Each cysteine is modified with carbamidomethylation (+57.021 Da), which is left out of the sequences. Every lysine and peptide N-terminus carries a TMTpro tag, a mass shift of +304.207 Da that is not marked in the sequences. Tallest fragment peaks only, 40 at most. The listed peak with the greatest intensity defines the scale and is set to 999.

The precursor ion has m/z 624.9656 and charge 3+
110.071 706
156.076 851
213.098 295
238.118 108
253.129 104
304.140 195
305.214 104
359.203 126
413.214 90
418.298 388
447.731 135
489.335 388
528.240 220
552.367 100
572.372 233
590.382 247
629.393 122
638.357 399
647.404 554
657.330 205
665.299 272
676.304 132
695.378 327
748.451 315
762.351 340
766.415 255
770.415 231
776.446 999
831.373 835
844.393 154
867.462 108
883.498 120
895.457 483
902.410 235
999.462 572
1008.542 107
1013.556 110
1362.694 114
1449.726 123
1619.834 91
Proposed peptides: {"LATGEPAS[+79.9663]PHDSLGH": "99%"}
Modifications: phosphorylation on S8
Formula: C71[13C]7H123N20[15N]2O29P
Theoretical neutral mass: 1871.8739 Da
Share of listed intensity explained: 71%
Bonds covered: 11 of 14
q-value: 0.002
Protein: Voltage-dependent P/Q-type calcium channel subunit alpha-1A (Cacna1a, P54282)
Location: 1031-1045
Taxon: Rattus norvegicus
Precursor neutral mass: 1871.875 Da
Peptide ends: one end was not made by the enzyme
Labelled peaks: 156.076 (y1 +H), 213.098 (y2 +G), 413.214 (y4 +SL), 528.240 (y5 +D), 665.299 (y6 +H), 762.351 (y7 +P), 418.298 (b1 +L), 489.335 (b2 +A), 590.382 (b3 +T), 647.404 (b4 +G), 776.446 (b5 +E), 831.373 (y8-H3PO4), 902.410 (y9-H3PO4), 999.462 (y10-H3PO4), 572.372 (b3-H2O), 629.393 (b4-H2O), 1013.556 (b8-H3PO4), 1362.694 (b11-H3PO4), 1449.726 (b12-H3PO4), 1619.834 (b14-H3PO4), 748.451 (a5), 110.071 (imm(H)), 305.214 (cleaved tag)

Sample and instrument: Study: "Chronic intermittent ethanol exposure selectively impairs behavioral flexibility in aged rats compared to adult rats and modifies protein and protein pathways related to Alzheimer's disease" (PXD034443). The sample material stems from Rattus norvegicus. Conditions of this sample: material: hippocampus; time: young adult (8 weeks old at start); extract: phosphopeptide enrichment; tmt mix: ethanol gavage and water gavage rats; fraction: 10. Cleavage enzyme: trypsin. Instrument for these spectra: Q Exactive HF.